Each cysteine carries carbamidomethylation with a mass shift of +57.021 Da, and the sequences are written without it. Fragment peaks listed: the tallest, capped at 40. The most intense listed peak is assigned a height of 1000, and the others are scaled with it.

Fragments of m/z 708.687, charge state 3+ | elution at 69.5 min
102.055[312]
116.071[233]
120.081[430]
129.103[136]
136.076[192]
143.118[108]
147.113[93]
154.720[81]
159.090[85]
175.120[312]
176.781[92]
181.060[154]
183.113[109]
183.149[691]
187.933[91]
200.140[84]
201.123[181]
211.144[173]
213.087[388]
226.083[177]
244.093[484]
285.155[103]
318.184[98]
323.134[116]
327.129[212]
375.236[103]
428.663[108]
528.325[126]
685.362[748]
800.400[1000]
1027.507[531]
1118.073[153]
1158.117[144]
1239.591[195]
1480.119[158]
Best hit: ENPIFGINPDNIDFYTVR
Est. probability: 90%
Other contenders: n/a
Molecular formula: C97H142N24O30
Bond coverage: 7 of 17
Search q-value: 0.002
Peak identities:
102.055[312] a1
116.071[233] unknown
120.081[430] immonium F
129.103[136] unknown
136.076[192] immonium Y
143.118[108] unknown
147.113[93] unknown
154.720[81] unknown
159.090[85] unknown
175.120[312] y1
176.781[92] unknown
181.060[154] unknown
183.113[109] int TV-H2O
183.149[691] int PI-CO
187.933[91] unknown
200.140[84] unknown
201.123[181] int TV
211.144[173] int PI
213.087[388] int PD
226.083[177] b2-H2O
244.093[484] b2
285.155[103] int GIN
318.184[98] unknown
323.134[116] b3-H2O
327.129[212] int NPD
375.236[103] y3
428.663[108] unknown
528.325[126] unknown
685.362[748] y5
800.400[1000] y6
1027.507[531] y8
1118.073[153] unknown
1158.117[144] unknown
1239.591[195] y10
1480.119[158] unknown

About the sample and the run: Recorded for this sample: organism: Treponema pedis; material: cell pellet. Peptides were generated by digestion with trypsin. Instrument: Q Exactive.